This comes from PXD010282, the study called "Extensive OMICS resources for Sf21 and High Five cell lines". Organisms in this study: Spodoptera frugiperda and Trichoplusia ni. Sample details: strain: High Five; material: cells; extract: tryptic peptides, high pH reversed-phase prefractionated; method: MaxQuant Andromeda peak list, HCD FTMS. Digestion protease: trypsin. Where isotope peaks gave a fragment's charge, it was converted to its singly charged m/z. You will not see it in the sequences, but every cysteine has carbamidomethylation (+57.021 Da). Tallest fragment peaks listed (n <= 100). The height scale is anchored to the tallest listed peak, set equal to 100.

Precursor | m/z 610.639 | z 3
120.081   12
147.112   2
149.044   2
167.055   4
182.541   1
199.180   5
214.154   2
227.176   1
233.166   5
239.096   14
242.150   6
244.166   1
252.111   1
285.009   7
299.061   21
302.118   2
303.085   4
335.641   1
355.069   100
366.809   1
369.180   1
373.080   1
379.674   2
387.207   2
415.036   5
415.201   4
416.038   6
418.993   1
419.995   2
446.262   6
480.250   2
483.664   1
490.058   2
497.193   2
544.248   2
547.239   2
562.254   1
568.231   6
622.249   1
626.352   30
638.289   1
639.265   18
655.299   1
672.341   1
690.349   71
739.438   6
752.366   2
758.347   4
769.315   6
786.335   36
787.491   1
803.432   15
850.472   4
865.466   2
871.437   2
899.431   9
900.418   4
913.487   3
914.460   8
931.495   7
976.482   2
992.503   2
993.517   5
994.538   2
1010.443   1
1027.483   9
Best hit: MNHNAAFLQLPM[Oxidation]GLEK
ID confidence: 99%
Next best: none found
Modified residues: oxidation on M12; Formula: C80H128N22O23S2; Explained intensity: 55%; Cleavages seen: 9 of 15; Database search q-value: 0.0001; Source protein: Elongation factor G, mitochondrial (LOC113501033, A0A7E5WAX9); Position in protein: 190-205; Taxon: Trichoplusia ni
Ion assignments: y1 = 147.112 | y4 = 446.262 | y6 = 690.349 | y7 = 803.432 | y8 = 931.495 | b4 = 497.193 | b5 = 568.231 | b6 = 639.265 | b7 = 786.335 | b8 = 899.431 | b9 = 1027.483 | y6-CH4SO = 626.352 | y6-H2O = 672.341 | y7-CH4SO = 739.438 | y8-H2O = 913.487 | y8-NH3 = 914.460 | b6-NH3 = 622.249 | b7-NH3 = 769.315 | b9-NH3 = 1010.443 | a7 = 758.347 | int. LQ-CO = 214.154 | int. LQ = 242.150 | int. NH = 252.111 | int. PM[Oxidation]G = 302.118 | int. LPM[Oxidation]G = 415.201 | int. PM[Oxidation]GLE = 544.248 | immonium F = 120.081